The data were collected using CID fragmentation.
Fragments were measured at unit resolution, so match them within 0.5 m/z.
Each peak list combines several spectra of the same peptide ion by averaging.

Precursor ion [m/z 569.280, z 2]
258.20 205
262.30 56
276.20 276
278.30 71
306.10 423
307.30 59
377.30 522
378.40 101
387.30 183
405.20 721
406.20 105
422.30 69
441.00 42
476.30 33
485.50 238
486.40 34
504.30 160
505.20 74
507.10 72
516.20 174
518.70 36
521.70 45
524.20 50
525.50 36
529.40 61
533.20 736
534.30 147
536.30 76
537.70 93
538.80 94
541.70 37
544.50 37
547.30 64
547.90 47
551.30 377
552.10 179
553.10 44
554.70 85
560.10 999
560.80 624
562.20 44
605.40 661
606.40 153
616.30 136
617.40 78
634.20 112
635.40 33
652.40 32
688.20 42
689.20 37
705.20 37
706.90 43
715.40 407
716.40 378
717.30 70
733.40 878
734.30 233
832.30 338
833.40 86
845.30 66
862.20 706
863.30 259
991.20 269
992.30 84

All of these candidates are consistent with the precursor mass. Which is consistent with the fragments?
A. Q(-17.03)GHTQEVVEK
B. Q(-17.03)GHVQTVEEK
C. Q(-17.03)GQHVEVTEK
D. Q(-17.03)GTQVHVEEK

B, namely Q(-17.03)GHVQTVEEK.

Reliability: 99%
Explained peaks:
  560.10 parent-H2O(2+)
  733.40 y6
  533.20 b5
  405.20 y3 or b4
  605.40 y5
  306.10 b3
  715.40 b7-H2O
  832.30 y7
  276.20 y2
  485.50 y8(2+)
  734.30 y6 13C
  258.20 y2-H2O
  387.30 b4-H2O or y3-H2O
  516.20 b5-NH3
  504.30 y4
  606.40 y5 13C
  534.30 b5 13C
  616.30 b6-H2O
  634.20 b6
  833.40 y7 13C
  505.20 y4 13C
  845.30 b8-NH3